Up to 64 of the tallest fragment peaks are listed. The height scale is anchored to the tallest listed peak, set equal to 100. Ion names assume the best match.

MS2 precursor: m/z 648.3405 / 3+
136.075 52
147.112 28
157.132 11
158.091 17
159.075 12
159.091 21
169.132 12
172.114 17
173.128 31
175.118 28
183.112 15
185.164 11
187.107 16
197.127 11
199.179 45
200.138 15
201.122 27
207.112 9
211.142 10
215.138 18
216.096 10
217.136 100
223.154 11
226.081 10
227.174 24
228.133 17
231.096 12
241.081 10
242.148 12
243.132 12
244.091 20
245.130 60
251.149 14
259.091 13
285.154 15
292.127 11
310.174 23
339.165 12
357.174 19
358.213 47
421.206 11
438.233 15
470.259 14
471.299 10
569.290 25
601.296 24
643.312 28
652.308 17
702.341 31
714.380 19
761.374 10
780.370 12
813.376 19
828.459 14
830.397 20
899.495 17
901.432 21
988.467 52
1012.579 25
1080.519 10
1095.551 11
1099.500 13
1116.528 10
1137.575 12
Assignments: 147.112 y(1) +K, 310.174 y(2) +Y, 438.233 y(3) +Q, 601.296 y(4) +Y, 702.341 y(5) +T, 830.397 y(6) +Q, 901.432 y(7) +A, 988.467 y(8) +S, 1116.528 y(9) +Q, 245.130 b(2) +ML, 358.213 b(3) +L, 471.299 b(4) +I, 714.380 b(6) +EN, 421.206 y(3)-17, 813.376 y(6)-17, 1099.500 y(9)-17, 217.136 a(2), 159.075 SA internal, 199.179 LL-28 internal, 200.138 NL-28 internal, 215.138 IE-28 internal, 216.096 QS internal, 226.081 EN-18 internal, 227.174 LL internal, 228.133 NL internal, 242.148 LQ internal, 243.132 IE internal, 244.091 EN internal, 292.127 YQ internal, 339.165 IEN-18 internal, 357.174 IEN internal, 470.259 LIEN internal, 136.075 immonium Y
Peptide matches:
* MLLIENLQSAQTYQYK: 90%
PTMs: none
Intensity explained: 62%
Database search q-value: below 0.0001
Species: Sparus aurata
Neutral mass: 1942.000 Da

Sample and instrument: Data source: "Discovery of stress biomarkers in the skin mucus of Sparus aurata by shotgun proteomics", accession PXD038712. Derived from Sparus aurata. Digestion enzyme: trypsin. The mass spectrometer used for acquisition was Q Exactive.